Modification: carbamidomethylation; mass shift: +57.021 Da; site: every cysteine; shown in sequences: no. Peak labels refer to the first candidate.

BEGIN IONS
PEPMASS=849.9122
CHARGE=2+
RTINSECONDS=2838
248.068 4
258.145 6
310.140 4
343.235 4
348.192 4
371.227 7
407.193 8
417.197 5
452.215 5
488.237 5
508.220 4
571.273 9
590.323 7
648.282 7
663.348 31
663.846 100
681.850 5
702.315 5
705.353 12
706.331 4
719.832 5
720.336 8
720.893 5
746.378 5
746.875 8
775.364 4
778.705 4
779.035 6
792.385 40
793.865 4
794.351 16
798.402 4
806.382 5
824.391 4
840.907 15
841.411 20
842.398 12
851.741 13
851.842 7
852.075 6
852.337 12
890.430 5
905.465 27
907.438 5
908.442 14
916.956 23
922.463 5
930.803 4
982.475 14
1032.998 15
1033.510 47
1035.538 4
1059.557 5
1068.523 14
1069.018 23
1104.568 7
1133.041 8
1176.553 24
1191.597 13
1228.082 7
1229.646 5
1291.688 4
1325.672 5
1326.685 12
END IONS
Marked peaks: {"590.323": "y5", "705.353": "y6 +D", "792.385": "y7 +S", "905.465": "y8 +L", "1104.568": "y10 +AQ", "1191.597": "y11 +S", "719.832": "y13^2+ +SC", "348.192": "b3 +LFS", "508.220": "b4 +C", "794.351": "b7 +SAQ", "907.438": "b8 +L", "775.364": "y7-17", "648.282": "b6-18", "840.907": "p-18^2+", "841.411": "p-17^2+", "720.336": "y13^2+ isotope"}
Top hit: LFSCSAQLSDSNLTR [very strong, 99%]
Theoretical neutral mass: 1697.8043 Da
Precursor mass error: +3.3 ppm
Cleavages seen: 8 of 14

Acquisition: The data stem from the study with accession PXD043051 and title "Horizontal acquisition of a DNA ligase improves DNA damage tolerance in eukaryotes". The sample was obtained from Adineta vaga. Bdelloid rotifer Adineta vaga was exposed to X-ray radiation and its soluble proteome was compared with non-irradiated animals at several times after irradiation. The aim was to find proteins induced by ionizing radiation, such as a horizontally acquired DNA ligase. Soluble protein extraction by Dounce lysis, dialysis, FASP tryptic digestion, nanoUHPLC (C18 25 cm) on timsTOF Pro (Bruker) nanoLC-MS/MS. Digestion of the proteins employed trypsin. Data were collected on timsTOF Pro.